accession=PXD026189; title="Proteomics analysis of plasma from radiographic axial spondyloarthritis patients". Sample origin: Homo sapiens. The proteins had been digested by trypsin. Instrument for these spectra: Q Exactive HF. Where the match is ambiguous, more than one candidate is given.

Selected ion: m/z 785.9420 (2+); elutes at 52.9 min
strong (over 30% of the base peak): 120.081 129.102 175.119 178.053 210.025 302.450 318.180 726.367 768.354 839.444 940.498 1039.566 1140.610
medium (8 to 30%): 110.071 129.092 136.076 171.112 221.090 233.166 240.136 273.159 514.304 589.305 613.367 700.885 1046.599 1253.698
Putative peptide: VAFLTVTLHQGGATR
Est. probability: 99%
Not ruled out: none in contention
PTMs: none
Chemical formula: C70H115N21O20
Mass error: +4.3 ppm
Cleavages seen: 9 of 14
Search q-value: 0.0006
From protein: Phosphatidylinositol-glycan-specific phospholipase D (GPLD1, P80108)
Residues: 679-693
Order taken from the database: V1-A2, Q10-T14
Peak labels:
110.07  H immonium
120.08  F immonium
171.11  b2
175.12  y1
318.18  b3
514.30  b5-18
589.31  y6
613.37  b6-18
700.89  y13^2+
726.37  y7
839.44  y8
940.50  y9
1039.57  y10
1140.61  y11
1253.70  y12